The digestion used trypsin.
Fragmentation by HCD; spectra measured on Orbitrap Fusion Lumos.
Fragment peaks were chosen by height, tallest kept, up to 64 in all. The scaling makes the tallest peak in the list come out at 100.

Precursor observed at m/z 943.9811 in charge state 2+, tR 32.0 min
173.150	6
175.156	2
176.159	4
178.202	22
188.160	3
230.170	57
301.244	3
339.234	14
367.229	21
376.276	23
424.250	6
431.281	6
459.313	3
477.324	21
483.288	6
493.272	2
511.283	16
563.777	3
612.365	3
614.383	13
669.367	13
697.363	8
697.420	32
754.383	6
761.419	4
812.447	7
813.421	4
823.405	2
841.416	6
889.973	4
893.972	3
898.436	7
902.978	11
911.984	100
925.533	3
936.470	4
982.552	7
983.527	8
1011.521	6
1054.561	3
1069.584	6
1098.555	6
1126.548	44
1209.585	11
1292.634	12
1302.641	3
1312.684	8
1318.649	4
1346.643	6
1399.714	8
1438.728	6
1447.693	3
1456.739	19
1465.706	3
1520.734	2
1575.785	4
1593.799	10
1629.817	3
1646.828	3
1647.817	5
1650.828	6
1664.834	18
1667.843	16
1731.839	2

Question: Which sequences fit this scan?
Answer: [TMT6plex]-HGSWGSGLDM[Oxidation]HTK[TMT6plex]
Posterior probability: 0.99
Close rivals: n/a

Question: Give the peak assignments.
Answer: prec-CH4SO++ 911.984, intact tag 230.170, b9 1126.548, y4-CH4SO 697.420, y1 376.276, b1 367.229, y2 477.324, y12-CH4SO 1456.739, b3 511.283, a1 339.234, a4 669.367, y3 614.383, b10-CH4SO 1209.585, a8 983.527, y10-CH4SO 1312.684, b4 697.363, y11-CH4SO 1399.714, y5-CH4SO 812.447, y7-CH4SO 982.552, b7 898.436, a3 483.288, b11-CH4SO 1346.643, a9 1098.555, b2 424.250, b8 1011.521, b5 754.383, y8-CH4SO 1069.584, b6 841.416, y4 761.419, a6 813.421, y6-CH4SO 925.533, b12-CH4SO 1447.693, y2-H2O 459.313, b9++ 563.777, y12 1520.734, b3-H2O 493.272, b6-H2O 823.405

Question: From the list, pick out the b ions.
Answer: b1, b2, b3, b4, b5, b6, b7, b8 and b9.

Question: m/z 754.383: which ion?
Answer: What appears at m/z 754.383 is b5, namely the first 5 residues (HGSWG), charge 1+.

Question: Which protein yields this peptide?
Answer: Betaine--homocysteine S-methyltransferase 1 (Bhmt, O35490), residues 328 to 340.